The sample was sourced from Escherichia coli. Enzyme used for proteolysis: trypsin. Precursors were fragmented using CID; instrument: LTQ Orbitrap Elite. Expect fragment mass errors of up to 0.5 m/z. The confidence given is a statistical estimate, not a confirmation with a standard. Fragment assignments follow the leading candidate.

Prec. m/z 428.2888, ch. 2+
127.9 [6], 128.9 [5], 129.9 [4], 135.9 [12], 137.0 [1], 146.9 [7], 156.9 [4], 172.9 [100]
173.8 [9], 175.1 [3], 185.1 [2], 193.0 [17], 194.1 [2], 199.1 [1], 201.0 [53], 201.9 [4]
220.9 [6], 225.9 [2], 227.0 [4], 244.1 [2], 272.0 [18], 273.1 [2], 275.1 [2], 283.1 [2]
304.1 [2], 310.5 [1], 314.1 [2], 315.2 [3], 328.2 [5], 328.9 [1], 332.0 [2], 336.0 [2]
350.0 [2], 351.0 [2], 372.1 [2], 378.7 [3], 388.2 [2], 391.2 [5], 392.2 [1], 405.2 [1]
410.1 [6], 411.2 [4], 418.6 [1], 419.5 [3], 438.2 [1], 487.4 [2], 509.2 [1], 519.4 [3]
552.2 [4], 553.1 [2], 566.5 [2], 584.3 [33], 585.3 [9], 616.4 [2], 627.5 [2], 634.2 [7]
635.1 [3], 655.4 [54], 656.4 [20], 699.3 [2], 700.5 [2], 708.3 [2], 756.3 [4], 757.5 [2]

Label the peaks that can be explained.
mz,ion
146.9,y1 +K
388.2,y3 +LK
584.3,y5 +PV
655.4,y6 +A
328.2,y6++
201.0,b2 +SI
272.0,b3 +A
172.9,a2
585.3,y5 isotope
656.4,y6 isotope

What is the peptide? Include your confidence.
SIAPVLKK
Match probability: 0.99

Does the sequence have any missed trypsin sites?
1 found, after K7.

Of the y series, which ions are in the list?
y1, y3, y5 and y6.

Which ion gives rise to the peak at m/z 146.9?
You are looking at y1 at m/z 146.9, which corresponds to the last residue (K), charge 1+.